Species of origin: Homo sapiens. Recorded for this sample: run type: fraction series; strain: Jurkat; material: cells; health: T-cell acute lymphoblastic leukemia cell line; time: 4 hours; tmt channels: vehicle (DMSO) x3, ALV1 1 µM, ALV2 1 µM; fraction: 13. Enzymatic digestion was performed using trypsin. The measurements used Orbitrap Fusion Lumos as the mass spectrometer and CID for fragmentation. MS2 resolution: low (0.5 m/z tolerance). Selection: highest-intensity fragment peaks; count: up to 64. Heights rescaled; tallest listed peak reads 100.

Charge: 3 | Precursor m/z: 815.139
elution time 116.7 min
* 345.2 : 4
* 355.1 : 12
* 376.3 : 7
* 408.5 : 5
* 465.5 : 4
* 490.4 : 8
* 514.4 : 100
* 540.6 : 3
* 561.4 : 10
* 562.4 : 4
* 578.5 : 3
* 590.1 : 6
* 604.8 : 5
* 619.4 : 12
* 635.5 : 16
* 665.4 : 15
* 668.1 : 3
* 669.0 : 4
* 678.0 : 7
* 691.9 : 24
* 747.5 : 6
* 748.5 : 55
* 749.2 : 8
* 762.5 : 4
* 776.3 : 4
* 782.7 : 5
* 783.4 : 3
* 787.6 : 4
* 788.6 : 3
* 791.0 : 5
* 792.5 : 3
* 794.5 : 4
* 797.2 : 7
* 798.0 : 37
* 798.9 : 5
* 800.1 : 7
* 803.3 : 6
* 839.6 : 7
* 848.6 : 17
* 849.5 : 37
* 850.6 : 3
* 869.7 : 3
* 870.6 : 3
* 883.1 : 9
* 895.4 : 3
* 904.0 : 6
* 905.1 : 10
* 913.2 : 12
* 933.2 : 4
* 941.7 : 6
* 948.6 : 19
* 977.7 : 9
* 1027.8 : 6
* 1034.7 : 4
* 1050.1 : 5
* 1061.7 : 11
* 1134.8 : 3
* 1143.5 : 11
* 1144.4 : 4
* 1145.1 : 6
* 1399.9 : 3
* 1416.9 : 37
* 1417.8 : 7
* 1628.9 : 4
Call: [TMT6plex]-DLK[TMT6plex]PN[Deamidated]GANILVTEENK[TMT6plex] (prob. 0.98)
Modifications: a TMT 6/10/11-plex tag on the N-terminus, a TMT 6/10/11-plex tag on K3, deamidation on N5 and a TMT 6/10/11-plex tag on K16
Elemental formula: C99[13C]12H186N23[15N]3O34
From protein: E3 ubiquitin-protein ligase HUWE1 (HUWE1, Q7Z6Z7)
Residues: 4188-4203
Taxon: Homo sapiens
Neutral mass: 2442.395 Da
Stretches of unproven order: L2-K3, P4-N5, G6-A7
Identified fragments: 345.2 (b1) | 376.3 (y1) | 408.5 (b3²⁺) | 490.4 (y2) | 514.4 (b5²⁺) | 578.5 (b7²⁺) | 619.4 (y3) | 635.5 (b8²⁺) | 691.9 (b9²⁺) | 748.5 (y4 or b10²⁺) | 787.6 (a3) | 798.0 (b11²⁺) | 839.6 (b12-H2O²⁺) | 848.6 (b12²⁺) | 849.5 (y5) | 850.6 (y5 13C) | 904.0 (b13-H2O²⁺) | 913.2 (b13²⁺) | 948.6 (y6) | 977.7 (b14²⁺) | 1027.8 (b5) | 1034.7 (b15²⁺) | 1050.1 (y15²⁺) | 1061.7 (y7) | 1399.9 (y11-NH3) | 1416.9 (y11) | 1417.8 (y11 13C) | 1628.9 (y13)